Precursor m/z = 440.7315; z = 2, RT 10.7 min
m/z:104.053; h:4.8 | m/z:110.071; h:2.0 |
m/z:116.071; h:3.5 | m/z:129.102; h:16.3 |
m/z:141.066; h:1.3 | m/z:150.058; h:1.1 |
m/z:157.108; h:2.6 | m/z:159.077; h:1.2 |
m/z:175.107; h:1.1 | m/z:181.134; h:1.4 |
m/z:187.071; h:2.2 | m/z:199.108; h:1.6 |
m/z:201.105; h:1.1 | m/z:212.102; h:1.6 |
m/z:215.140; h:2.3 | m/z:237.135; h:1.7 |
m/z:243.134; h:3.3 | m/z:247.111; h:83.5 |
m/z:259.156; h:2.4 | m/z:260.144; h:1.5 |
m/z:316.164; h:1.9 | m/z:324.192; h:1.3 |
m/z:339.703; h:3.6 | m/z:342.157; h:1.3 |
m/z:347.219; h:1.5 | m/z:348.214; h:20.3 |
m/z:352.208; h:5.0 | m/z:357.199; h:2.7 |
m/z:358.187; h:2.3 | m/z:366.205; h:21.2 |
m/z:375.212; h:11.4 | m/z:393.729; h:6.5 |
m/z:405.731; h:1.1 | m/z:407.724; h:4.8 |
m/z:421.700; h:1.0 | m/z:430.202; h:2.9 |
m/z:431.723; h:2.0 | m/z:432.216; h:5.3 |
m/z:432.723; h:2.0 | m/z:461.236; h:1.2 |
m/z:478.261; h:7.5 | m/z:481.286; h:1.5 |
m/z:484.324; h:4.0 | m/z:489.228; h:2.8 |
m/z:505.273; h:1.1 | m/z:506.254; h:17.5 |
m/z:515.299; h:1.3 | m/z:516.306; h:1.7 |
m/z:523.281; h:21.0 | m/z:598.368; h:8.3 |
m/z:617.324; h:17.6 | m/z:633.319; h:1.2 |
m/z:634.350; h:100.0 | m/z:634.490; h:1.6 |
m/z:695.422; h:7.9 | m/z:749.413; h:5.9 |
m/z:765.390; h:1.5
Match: RFAMKPM (prob. 0.70)
Identified fragments: immonium M (104.05), y1 (150.06), y2 (247.11), internal-MK (260.14), a3 (347.22), b3-NH3 (358.19), b6^2 (366.21), b3 (375.21), parent-H2O^2 (431.72), parent-NH3^2 (432.22), a4 (478.26), b4-NH3 (489.23), b4 (506.25), b5-NH3 (617.32), b5 (634.35)

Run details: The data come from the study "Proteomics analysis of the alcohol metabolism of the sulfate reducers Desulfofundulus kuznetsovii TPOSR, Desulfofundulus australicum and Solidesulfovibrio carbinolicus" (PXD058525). Sample conditions: organism: Desulfofundulus kuznetsovii; strain: TPOSR; material: cells; genotype: wild type; treatment: electron donor: lactate (control); dose: 20 mM; time: mid-exponential phase; setting: 55 °C. Enzymatic digestion was performed using trypsin. Which instrument and fragmentation? Orbitrap Exploris 480 and HCD.